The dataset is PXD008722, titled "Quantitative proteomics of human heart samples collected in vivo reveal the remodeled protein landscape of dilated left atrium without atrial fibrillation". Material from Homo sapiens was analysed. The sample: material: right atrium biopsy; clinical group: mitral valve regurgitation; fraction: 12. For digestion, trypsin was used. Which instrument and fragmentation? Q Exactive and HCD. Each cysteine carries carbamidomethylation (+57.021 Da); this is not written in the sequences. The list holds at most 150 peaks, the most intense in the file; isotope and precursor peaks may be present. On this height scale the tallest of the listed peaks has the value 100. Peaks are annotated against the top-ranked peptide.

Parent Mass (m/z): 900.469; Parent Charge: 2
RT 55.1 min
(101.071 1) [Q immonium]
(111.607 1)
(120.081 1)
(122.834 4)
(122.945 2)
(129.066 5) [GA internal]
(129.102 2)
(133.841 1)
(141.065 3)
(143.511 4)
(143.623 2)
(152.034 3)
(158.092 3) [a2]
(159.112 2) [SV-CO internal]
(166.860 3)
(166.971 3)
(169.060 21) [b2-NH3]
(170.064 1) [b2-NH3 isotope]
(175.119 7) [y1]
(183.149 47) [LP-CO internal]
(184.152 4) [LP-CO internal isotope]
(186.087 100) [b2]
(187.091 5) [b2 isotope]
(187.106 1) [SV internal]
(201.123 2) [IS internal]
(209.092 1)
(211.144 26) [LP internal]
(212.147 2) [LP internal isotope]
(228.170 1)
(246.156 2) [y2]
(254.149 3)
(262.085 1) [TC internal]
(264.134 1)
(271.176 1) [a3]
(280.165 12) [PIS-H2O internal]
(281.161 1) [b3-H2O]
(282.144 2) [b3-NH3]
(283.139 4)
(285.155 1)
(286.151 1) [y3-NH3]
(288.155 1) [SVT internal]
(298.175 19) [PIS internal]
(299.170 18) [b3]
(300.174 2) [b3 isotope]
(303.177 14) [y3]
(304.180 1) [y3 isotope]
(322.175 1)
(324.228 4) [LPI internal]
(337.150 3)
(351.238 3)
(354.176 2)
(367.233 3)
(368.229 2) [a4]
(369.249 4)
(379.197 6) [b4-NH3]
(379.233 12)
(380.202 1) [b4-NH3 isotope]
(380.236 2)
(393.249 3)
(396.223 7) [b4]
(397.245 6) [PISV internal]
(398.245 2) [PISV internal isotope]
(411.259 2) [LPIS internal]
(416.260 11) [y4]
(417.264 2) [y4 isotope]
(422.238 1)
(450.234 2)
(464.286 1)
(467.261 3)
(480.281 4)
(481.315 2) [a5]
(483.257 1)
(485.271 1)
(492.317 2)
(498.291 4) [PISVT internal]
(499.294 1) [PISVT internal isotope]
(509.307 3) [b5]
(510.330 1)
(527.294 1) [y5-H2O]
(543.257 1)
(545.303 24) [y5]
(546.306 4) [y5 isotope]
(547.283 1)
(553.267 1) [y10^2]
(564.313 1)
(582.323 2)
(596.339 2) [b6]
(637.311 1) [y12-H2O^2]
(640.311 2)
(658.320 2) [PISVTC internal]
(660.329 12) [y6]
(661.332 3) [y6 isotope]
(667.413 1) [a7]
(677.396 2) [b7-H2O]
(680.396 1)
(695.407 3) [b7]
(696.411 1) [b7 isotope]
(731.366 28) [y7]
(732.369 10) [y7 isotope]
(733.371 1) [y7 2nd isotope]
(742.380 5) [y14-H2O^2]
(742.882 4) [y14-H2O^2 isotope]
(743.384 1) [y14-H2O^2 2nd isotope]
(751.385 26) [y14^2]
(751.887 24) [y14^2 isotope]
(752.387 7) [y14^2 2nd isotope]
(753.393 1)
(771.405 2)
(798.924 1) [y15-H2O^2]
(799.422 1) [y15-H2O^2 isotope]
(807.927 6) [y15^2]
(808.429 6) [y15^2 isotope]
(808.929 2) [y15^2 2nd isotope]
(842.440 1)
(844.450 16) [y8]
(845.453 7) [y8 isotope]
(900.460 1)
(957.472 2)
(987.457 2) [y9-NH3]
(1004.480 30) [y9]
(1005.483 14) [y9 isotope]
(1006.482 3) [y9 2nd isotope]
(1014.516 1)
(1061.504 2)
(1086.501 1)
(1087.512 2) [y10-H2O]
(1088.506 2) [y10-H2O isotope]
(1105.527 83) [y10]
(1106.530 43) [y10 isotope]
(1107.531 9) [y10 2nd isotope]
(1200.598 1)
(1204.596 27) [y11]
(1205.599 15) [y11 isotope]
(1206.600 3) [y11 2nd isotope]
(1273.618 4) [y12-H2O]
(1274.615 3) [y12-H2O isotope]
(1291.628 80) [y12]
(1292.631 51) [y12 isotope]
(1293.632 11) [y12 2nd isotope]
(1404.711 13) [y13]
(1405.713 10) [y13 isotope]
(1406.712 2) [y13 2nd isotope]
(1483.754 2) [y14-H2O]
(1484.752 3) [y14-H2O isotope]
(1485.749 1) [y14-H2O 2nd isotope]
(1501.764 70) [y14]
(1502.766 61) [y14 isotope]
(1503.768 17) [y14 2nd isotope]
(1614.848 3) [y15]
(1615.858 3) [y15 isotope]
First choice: GQLPISVTCIADEIGAR - confident
Modifications: only the fixed ones | Molecular formula: C76H130N22O26S | Calculated monoisotopic mass: 1798.9247 Da | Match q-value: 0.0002 | From protein: C-type lectin domain family 14 member A (CLEC14A, Q86T13) | Neutral mass: 1798.923 Da | Order not fixed by the main ion series: G1-Q2